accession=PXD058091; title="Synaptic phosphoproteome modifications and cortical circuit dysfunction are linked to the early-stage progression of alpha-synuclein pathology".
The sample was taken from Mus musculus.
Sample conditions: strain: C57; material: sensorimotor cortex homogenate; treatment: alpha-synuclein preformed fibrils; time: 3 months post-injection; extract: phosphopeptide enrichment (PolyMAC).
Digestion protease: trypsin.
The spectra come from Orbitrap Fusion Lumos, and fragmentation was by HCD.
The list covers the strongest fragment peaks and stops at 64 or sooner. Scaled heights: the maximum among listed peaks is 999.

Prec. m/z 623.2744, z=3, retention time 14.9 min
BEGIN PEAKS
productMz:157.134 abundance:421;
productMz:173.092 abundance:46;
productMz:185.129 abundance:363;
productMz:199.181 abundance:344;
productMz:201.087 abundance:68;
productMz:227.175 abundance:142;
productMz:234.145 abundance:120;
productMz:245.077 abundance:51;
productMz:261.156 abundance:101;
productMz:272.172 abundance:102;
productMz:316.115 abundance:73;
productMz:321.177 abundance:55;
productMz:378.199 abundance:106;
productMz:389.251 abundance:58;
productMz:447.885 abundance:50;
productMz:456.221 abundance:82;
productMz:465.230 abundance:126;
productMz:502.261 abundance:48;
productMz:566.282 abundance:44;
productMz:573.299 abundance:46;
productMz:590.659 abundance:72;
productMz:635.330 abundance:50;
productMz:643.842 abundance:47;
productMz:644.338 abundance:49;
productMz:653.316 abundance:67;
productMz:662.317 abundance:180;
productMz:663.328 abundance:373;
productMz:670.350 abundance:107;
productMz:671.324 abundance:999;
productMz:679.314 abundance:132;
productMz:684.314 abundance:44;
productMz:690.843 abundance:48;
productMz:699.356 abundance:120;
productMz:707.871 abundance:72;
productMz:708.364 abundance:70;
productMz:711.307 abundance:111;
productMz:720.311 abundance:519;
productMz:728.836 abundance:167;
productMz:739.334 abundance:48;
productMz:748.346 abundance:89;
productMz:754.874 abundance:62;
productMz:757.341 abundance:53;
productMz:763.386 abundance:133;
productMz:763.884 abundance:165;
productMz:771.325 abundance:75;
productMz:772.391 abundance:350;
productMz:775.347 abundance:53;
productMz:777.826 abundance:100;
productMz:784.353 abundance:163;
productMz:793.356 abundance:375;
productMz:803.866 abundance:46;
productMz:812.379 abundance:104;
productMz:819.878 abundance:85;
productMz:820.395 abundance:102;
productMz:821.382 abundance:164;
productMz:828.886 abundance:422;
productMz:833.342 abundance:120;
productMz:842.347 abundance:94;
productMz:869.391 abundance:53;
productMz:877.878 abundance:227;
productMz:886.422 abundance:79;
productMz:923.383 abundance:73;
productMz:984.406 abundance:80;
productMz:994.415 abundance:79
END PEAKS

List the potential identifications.
IAEDPSRDGPS(ph)PTSGSSK 0.95

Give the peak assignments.
- 671.32: y14-H3PO4++
- 720.31: y14++
- 157.13: a2
- 793.36: y16-H3PO4++
- 663.33: y7
- 185.13: b2
- 728.84: y15-H3PO4++
- 465.23: y5
- 234.15: y2
- 833.34: y16-H2O++
- 711.31: y14-H2O++
- 378.20: y4
- 777.83: y15++
- 842.35: y16++
- 456.22: internal DPSR
- 984.41: y10
- 886.42: y10-H3PO4
- 316.12: internal AED
- 201.09: internal AE
- 321.18: y3
- 245.08: internal ED
- 173.09: internal AE-CO
- 566.28: y6